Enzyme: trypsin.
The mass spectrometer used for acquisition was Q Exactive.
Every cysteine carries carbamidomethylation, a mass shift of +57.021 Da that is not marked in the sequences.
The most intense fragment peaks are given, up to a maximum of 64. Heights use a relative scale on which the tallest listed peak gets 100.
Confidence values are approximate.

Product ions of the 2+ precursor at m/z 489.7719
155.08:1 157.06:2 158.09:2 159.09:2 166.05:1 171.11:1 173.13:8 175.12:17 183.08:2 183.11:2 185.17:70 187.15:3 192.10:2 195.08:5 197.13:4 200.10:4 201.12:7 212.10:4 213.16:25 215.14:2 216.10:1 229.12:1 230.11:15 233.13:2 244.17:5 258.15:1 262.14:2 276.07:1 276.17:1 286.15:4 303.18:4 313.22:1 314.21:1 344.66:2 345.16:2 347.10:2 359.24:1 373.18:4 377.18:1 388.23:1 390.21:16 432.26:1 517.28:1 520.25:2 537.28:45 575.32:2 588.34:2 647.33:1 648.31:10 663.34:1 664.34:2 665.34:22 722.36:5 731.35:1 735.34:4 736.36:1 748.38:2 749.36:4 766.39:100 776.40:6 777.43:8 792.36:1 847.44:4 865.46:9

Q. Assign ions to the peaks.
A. 175.12 is y1 | 303.18 is y2 | 390.21 is y3 | 537.28 is y4 | 665.34 is y5 | 766.39 is y6 | 865.46 is y7 | 213.16 is b2 | 314.21 is b3 | 158.09 is y1-NH3 | 286.15 is y2-NH3 | 373.18 is y3-NH3 | 520.25 is y4-NH3 | 647.33 is y5-H2O | 648.31 is y5-NH3 | 748.38 is y6-H2O | 749.36 is y6-NH3 | 847.44 is y7-H2O | 185.17 is a2 | 173.13 is internal VT-CO | 183.11 is internal VT-H2O | 201.12 is internal VT | 212.10 is internal TQ-H2O | 216.10 is internal SQ | 230.11 is internal TQ | 377.18 is internal TQF

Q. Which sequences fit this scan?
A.
1. LVTQFSQR (99%)

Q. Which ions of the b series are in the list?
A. b2 and b3.

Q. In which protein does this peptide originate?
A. Coatomer subunit gamma (COP4, B8CB37, Thalassiosira pseudonana), residues 246 to 253.